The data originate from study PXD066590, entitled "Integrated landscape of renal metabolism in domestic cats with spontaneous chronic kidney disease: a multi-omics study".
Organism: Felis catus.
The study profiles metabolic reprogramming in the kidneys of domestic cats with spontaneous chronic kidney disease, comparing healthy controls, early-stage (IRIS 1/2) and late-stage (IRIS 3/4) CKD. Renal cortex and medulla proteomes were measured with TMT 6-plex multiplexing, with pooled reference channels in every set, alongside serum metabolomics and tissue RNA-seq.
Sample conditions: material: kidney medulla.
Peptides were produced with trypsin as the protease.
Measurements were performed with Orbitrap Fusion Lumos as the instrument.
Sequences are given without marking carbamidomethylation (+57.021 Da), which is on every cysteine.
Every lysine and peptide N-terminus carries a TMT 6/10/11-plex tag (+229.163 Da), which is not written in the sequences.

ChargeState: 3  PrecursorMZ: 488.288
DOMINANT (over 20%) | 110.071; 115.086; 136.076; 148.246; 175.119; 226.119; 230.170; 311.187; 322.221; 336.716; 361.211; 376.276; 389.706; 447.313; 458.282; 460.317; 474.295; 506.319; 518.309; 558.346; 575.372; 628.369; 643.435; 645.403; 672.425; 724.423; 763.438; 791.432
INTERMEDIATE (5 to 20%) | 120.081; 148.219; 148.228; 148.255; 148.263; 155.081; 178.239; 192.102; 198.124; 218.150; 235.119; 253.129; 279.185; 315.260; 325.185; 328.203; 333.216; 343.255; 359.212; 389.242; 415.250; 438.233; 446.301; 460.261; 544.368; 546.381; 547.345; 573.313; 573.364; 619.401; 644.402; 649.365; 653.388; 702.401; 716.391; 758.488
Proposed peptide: MIPGYPQAK (prob. 99%)
Modifications: only the fixed ones | Elemental formula: C62[13C]8H113N13[15N]2O16S | Monoisotopic mass: 1461.8420 Da | Share of listed intensity explained: 46% | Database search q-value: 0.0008 | Protein match: Anoctamin (ANO10, A0ABI7WDH8) | Organism: Felis catus | Order taken from the database: P3-G4
What each peak is: y1 376.276, y2 447.313, y3 575.372, y4 672.425, y4²⁺ 336.716, b1 361.211, b2 474.295, b4 628.369, b5 791.432, y3-NH3 558.346, y4-NH3²⁺ 328.203, a1 333.216, a2 446.301, a5 763.438, imm(Y) 136.076, tag ion 230.170